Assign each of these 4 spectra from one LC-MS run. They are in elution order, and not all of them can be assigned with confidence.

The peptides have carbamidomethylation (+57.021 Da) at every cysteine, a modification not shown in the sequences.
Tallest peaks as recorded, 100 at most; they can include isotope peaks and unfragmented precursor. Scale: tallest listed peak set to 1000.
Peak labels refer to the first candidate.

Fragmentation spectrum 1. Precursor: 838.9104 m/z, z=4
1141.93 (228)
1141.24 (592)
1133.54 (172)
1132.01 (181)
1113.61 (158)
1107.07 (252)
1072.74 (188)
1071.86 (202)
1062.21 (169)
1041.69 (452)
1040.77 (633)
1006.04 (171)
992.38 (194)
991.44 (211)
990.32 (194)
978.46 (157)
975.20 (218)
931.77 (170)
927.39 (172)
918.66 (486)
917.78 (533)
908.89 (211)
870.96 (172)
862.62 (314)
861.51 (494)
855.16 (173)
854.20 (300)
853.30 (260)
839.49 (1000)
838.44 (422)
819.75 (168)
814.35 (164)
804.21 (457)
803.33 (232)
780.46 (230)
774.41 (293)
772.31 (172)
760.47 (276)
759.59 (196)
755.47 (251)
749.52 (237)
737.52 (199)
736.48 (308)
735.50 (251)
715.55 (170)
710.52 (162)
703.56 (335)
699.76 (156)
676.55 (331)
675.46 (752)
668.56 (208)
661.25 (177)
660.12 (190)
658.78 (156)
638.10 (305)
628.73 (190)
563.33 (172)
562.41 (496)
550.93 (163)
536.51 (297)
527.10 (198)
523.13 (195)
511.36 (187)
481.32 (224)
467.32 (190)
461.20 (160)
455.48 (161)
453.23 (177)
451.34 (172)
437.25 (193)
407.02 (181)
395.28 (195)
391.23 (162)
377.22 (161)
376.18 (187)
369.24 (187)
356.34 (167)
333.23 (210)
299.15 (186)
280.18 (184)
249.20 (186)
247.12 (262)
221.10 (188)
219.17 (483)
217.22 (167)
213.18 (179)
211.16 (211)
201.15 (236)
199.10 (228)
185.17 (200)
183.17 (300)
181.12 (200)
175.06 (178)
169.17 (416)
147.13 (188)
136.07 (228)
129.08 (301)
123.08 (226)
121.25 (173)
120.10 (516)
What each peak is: y1 = 147.13; y3 = 333.23; y4 = 461.20; y5 = 562.41; y6 = 675.46; y7 = 774.41; y8 = 861.51; y10^2 = 536.51; b2 = 217.22; b15^2 = 931.77; b17^2 = 1062.21; b19^2 = 1141.24; b2-H2O = 199.10; b19-H2O^2 = 1132.01; a4 = 437.25; immonium F = 120.10; y5 isotope = 563.33; y6 isotope = 676.55; y8 isotope = 862.62
Sequences that fit:
1. SEM(+15.99)TPEELQKREEEEFNTGPLSVLTQSVK as its M+1 isotope [about even]
2. SEM(+15.99)TPEELQKREEEEFN(+0.98)TGPLSVLTQSVK [less likely]
Protein: Small nuclear ribonucleoprotein Sm D2 (SNRPD2, P62316)
Position in protein: 9-37
Observed mass: 3351.612 Da (M+1 peak)

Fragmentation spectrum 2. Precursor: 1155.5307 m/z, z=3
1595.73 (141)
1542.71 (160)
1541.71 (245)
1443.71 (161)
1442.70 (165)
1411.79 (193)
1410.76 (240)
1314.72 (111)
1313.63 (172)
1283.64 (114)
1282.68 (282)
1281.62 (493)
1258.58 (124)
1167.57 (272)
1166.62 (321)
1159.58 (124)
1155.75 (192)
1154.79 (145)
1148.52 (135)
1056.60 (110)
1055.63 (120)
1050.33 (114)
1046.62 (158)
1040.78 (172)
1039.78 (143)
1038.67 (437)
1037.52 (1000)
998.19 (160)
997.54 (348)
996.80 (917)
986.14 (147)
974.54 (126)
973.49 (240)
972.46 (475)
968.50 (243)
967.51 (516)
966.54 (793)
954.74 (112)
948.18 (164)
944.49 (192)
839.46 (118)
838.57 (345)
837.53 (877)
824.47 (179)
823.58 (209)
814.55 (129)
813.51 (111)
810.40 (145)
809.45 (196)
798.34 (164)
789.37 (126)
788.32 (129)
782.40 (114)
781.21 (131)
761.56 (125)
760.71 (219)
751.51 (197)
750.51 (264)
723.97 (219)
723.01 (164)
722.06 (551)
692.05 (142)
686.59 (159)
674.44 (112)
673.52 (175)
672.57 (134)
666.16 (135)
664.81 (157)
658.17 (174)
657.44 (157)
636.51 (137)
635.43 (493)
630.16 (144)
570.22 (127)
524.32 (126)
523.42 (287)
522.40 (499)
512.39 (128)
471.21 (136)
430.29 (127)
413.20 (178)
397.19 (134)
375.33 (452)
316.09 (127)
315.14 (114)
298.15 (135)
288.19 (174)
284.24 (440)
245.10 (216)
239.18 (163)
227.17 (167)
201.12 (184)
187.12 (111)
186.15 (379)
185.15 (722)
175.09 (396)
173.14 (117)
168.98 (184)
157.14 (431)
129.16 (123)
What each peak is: y7 = 750.51; y8 = 837.53; y13^2 = 658.17; b5 = 635.43; b14^2 = 823.58; y1-H2O = 129.16; y5-NH3 = 430.29; b4-NH3 = 471.21; b5 isotope = 636.51; y8 isotope = 838.57
Sequences that fit:
1. KEDDFLN(+0.98)NAM(+15.99)SSLYSGWSSFTTGASRFASAAK as its M+1 isotope [less likely]
2. KEDDFLNN(+0.98)AM(+15.99)SSLYSGWSSFTTGASRFASAAK as its M+1 isotope [less likely]
Observed mass: 3463.570 Da (M+1 peak)

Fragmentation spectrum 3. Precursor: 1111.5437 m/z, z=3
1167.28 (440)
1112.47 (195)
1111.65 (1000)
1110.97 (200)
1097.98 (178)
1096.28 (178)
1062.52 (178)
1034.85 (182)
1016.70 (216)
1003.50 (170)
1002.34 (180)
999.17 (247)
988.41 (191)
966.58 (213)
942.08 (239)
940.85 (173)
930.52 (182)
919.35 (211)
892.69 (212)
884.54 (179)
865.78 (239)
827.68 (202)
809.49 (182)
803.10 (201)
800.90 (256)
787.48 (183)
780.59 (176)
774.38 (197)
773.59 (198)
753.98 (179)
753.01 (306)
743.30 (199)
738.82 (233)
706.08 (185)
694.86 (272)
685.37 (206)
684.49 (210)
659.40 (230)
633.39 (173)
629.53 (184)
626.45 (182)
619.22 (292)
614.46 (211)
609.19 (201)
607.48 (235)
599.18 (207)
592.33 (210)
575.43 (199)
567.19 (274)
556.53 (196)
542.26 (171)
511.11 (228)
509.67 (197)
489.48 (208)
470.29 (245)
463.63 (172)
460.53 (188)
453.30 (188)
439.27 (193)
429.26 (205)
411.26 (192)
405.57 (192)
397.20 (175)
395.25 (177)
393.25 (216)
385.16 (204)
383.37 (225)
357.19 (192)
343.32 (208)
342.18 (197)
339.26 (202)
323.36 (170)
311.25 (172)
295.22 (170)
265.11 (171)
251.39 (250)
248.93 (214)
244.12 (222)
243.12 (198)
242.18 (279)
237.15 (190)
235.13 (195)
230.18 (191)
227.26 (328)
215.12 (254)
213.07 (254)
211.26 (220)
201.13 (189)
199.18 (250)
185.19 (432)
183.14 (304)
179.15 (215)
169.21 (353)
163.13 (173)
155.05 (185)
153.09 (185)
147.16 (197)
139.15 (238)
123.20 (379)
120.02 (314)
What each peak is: nothing assigned
Sequences that fit: no peptide assigned
Observed mass: 3331.609 Da

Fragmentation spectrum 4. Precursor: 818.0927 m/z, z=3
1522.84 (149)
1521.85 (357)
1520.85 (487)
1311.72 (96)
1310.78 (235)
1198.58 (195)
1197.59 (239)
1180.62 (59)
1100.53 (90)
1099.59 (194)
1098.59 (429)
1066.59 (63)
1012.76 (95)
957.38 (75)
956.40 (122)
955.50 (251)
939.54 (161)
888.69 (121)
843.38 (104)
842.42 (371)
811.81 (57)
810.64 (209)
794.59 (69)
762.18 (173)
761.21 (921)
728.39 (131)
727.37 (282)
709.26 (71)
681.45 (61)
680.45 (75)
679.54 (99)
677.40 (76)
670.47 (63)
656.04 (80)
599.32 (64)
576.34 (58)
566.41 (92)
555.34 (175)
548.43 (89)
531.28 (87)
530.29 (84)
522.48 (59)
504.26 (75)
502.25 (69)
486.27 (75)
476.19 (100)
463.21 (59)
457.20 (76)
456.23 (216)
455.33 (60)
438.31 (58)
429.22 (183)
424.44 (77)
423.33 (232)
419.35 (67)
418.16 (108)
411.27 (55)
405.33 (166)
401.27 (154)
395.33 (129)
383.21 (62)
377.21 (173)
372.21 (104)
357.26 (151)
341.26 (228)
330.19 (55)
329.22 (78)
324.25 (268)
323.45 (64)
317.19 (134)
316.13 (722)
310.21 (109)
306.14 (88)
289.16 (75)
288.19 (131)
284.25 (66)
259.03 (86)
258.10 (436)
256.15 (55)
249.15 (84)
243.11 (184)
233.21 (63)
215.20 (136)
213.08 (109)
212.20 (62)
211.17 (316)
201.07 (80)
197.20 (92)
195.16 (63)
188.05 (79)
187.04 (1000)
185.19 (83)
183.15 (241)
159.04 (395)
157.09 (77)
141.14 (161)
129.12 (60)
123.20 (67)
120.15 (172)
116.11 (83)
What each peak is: nothing assigned
Sequences that fit: unknown
Observed mass: 2451.256 Da

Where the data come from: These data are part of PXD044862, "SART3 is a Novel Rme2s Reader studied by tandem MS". In terms of species, the sample is from Homo sapiens. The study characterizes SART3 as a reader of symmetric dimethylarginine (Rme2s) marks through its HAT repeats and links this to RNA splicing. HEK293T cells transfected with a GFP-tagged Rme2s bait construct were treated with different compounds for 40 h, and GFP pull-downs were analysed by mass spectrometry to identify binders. Sample details: strain: HEK293T; material: cells; extract: GFP-Trap immunoprecipitation. Digestion of the proteins employed trypsin. Peptides were fragmented with HCD and the spectra were recorded on Orbitrap Fusion. Fragments were measured at unit resolution, so match them within 0.5 m/z.